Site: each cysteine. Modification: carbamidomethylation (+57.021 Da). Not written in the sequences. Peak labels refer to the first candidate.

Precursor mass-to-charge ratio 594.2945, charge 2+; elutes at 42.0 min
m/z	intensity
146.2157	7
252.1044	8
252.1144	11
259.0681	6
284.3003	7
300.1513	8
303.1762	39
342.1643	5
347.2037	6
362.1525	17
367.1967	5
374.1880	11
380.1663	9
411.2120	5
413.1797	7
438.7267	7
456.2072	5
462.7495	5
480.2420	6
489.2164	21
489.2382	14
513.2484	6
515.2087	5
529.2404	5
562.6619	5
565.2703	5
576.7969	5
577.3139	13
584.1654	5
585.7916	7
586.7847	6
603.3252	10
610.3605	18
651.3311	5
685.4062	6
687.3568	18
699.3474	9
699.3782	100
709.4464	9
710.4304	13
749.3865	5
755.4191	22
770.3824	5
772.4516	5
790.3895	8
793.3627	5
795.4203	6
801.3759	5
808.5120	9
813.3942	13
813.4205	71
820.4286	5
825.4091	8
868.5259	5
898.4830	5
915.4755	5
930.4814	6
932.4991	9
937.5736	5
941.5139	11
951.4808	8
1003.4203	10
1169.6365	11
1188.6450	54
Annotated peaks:
699.3782 y6
813.4205 y7
303.1762 y2
489.2164 b4
489.2382 y4
941.5139 y8
699.3474 b6
770.3824 b7
462.7495 y8-NH3 2+
ID: DMKNPLADQR (0.99)
PTMs: none
Calculated mass: 1186.5765 Da
Error: -1.7 ppm
Bonds covered: 6 of 9
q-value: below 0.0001
Residues whose order the peaks leave open: D1-M2, P5-L6, Q9-R10

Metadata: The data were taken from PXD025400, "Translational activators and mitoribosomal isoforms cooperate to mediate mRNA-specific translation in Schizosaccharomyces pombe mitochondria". Sample species: Schizosaccharomyces pombe 927. Conditions of this sample: material: mitochondria; extract: anti-cMyc immunoprecipitate. The peptides come from proteins digested with trypsin. Instrument = timsTOF Pro.